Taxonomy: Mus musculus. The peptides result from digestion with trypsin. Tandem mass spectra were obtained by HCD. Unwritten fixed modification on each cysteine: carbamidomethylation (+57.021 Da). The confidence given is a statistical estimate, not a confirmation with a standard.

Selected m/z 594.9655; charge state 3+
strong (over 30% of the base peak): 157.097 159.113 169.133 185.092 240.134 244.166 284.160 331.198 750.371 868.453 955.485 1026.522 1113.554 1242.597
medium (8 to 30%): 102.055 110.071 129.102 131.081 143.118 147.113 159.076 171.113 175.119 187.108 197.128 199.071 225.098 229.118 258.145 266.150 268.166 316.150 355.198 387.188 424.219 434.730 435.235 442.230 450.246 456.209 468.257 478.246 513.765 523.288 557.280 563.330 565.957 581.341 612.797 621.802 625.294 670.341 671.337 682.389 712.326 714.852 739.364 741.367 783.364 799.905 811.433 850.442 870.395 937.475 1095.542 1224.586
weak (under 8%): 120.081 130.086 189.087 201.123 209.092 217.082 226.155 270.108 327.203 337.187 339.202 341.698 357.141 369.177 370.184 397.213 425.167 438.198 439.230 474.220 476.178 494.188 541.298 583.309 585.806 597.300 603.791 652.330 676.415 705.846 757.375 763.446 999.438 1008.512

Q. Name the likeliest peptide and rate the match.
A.
1) SPVASVESASGETLHSPK, probability 99%

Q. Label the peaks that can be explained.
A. a2 at 157.097 | b2 at 185.092 | y9 at 955.485 | y11 at 1113.554 | y8 at 868.453 | b3 at 284.160 | y12 at 1242.597 | y3 at 331.198 | int(PV-CO) at 169.133 | int(SV-CO) at 159.113 | y10 at 1026.522 | y2 at 244.166 | int(VAS-H2O) at 240.134 | y15^2 at 750.371 | b4 at 355.198 | y6 at 682.389 | imm E at 102.055 | int(SV) at 187.108 | y4 at 468.257 | int(LHSP) at 435.235 | y1-H2O at 129.102 | y9^2 at 478.246 | y14^2 at 714.852 | int(PV) at 197.128 | int(AS) at 159.076 | b3-H2O at 266.150 | y12^2 at 621.802 | imm H at 110.071 | y12-H2O^2 at 612.797 | y13^2 at 671.337 | y1 at 147.113 | int(PVA) at 268.166 | y11^2 at 557.280 | b6-H2O at 523.288 | int(VAS) at 258.145 | y5-H2O at 563.330 | b7 at 670.341 | int(SVE) at 316.150 | y5 at 581.341 | b8-H2O at 739.364 | int(VA-CO) at 143.118 | y7 at 811.433 | int(VE) at 229.118 | y16^2 at 799.905 | int(VA) at 171.113 | int(HS) at 225.098 | y11-H2O at 1095.542 | y9-H2O at 937.475 | y12-H2O at 1224.586 | y15-H2O^2 at 741.367 | int(AS-CO) at 131.081 | b5-H2O at 424.219 | b5 at 442.230 | y4-H2O at 450.246 | int(ASVE) at 387.188 | y17^3 at 565.957 | int(ES-H2O) at 199.071 | y8^2 at 434.730 | y8-H2O at 850.442 | y10^2 at 513.765 | int(VE-CO) at 201.123 | b7-H2O at 652.330 | b4-H2O at 337.187 | int(ES-CO) at 189.087 | y14-H2O^2 at 705.846 | y1-NH3 at 130.086 | b8 at 757.375 | int(ES) at 217.082 | y6^2 at 341.698 | y10-H2O at 1008.512 | int(TLHS) at 439.230 | a4 at 327.203 | int(PVASVE) at 583.309 | y2-H2O at 226.155 | b6 at 541.298 | y7-H2O^2 at 397.213